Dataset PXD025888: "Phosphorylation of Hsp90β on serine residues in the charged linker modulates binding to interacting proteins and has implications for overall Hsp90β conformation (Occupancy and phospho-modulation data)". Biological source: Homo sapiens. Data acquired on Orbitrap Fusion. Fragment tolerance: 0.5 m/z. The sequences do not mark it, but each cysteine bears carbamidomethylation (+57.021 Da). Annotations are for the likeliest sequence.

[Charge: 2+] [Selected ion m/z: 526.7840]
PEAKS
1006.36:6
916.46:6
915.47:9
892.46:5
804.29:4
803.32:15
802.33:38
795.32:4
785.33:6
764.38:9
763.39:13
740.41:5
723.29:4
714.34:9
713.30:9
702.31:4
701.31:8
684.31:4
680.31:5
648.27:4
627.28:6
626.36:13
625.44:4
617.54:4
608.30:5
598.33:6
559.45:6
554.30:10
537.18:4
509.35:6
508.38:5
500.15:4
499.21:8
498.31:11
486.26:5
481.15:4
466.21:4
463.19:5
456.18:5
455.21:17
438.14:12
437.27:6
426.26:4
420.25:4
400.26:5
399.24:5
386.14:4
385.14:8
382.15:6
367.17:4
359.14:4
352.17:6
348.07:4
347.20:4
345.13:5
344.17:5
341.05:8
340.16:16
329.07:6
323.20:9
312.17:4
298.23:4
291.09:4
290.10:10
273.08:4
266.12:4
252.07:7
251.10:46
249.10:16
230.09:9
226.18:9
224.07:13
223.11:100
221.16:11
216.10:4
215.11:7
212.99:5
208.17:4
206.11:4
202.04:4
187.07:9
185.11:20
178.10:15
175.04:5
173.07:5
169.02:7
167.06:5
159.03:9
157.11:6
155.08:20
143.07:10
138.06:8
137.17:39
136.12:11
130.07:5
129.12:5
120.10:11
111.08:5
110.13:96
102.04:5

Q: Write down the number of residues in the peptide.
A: The peptide has 9 residues.

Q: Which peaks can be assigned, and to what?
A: a2 223.11; b2 251.10; y1-H2O 137.17; y7 802.33; y1 155.08; y4 455.21; y3 340.16; y7 isotope 803.32; y4-NH3 438.14; immonium F 120.10; y5 554.30; y3-NH3 323.20; y8 915.47; b6 713.30; y2 226.18; y6 701.31; y7-NH3 785.33; y8 isotope 916.46; b3 352.17; y4-H2O 437.27; b5 598.33; y4 isotope 456.18; b4-H2O 481.15; y6-NH3 684.31; y6 isotope 702.31

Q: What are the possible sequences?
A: HITFVDNAK[Label:13C(6)15N(2)] [secure, 99%]

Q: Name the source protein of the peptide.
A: Ubiquitin-like modifier-activating enzyme ATG7 (ATG7, O95352), residues 381 to 389.

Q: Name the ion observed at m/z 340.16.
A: The ion y3 gives the peak at m/z 340.16; it corresponds to the last 3 residues (NAK), charge 1+.

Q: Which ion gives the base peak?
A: It is a2 at m/z 223.11: the first 2 residues (HI), charge 1+, minus CO.